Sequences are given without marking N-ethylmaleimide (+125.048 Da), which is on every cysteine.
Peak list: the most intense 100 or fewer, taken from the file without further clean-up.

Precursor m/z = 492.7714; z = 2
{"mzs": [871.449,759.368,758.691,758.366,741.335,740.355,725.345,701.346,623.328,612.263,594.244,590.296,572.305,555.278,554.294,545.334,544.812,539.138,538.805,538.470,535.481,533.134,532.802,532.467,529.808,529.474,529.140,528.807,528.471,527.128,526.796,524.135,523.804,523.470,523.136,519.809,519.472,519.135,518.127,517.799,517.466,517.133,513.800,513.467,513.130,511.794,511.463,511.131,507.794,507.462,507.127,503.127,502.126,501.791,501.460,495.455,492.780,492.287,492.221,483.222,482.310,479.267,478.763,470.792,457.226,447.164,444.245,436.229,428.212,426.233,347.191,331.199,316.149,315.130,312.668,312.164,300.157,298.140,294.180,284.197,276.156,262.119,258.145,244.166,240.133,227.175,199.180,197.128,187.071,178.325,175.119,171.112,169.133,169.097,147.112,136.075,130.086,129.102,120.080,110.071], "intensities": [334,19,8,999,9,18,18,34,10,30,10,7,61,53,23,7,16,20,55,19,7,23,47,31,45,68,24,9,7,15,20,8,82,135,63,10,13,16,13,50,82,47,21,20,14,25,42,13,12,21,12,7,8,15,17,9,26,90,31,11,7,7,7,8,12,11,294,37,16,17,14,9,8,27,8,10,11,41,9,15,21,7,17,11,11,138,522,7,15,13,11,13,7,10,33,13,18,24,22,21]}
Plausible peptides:
* ILGEQPAEK: firm
Modified residues: none
Elemental formula: C43H73N11O15
Monoisotopic mass: 983.5288 Da
Intensity explained: 63%
Backbone bonds with an ion: 8 of 8
Neutral mass: 983.528 Da
Termini: one end was not made by the enzyme
Order not shown by the fragments: none
Annotated peaks:
y1-H2O	129.10
y1-NH3	130.09
y1	147.11
int(PA)	169.10
int(LG)	171.11
int(GE)	187.07
a2	199.18
b2	227.18
y2-H2O	258.15
y2	276.16
b3	284.20
int(PAE)	298.14
int(LGE)	300.16
int(GEQ)	315.13
y3	347.19
y4-H2O	426.23
int(LGEQ)	428.21
y8(2+)	436.23
y4	444.25
y5-H2O	554.29
y5-NH3	555.28
y5	572.31
y6	701.35
y7-H2O	740.36
y7-NH3	741.34
y7	758.37
y7+i	759.37
y8	871.45

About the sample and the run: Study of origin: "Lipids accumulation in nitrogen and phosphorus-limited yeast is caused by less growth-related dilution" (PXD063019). Organisms in this study: Yarrowia lipolytica and Rhodotorula toruloides. The enzyme used for digestion was trypsin. Which fragmentation method? HCD.